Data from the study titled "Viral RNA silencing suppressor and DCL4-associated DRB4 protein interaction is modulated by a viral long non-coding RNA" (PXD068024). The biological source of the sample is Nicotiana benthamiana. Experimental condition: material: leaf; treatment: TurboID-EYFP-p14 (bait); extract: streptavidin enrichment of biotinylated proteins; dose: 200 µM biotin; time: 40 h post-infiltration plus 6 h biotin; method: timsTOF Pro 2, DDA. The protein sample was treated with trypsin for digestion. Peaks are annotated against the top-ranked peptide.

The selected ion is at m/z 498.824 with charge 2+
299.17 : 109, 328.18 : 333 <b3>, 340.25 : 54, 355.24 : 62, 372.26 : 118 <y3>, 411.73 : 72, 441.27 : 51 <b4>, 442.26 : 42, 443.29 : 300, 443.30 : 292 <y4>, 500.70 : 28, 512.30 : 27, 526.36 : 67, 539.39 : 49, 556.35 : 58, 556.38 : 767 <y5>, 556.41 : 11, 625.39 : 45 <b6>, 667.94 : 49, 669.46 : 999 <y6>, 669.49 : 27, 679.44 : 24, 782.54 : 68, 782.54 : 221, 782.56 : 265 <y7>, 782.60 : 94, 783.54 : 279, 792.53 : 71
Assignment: DVLLLAKPK
Probability correct: 0.99
Next best: -
Mods: none
Theoretical neutral mass: 995.6379 Da
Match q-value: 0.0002
Measured neutral mass: 995.633 Da